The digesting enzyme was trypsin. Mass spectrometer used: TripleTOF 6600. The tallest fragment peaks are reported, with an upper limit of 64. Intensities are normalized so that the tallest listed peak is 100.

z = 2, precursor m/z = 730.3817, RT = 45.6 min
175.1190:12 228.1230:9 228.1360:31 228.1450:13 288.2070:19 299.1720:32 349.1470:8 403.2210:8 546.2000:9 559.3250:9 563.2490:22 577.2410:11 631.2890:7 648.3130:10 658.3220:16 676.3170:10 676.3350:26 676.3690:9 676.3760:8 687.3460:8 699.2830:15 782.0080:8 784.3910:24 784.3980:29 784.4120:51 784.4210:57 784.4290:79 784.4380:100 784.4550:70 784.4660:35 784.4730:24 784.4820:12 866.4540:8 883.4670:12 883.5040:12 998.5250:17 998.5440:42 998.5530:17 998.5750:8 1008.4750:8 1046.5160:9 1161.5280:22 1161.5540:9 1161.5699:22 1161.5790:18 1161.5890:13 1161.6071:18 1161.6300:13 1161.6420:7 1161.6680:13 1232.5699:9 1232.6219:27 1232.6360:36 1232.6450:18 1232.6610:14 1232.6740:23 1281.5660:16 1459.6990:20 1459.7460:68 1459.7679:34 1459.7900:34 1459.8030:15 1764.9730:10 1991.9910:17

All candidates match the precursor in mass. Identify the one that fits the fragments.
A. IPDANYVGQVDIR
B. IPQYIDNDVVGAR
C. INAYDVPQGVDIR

The answer is INAYDVPQGVDIR, option C. Matched ions (b and y): 2 for A, 1 for B and 11 for C.

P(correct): 99%
Assigned peaks:
m/z 175.1190: y1
m/z 288.2070: y2
m/z 559.3250: y5
m/z 784.4290: y7
m/z 883.5040: y8
m/z 998.5250: y9
m/z 1161.5890: y10
m/z 1232.6219: y11
m/z 228.1360: b2
m/z 299.1720: b3
m/z 676.3350: b6
m/z 658.3220: b6-H2O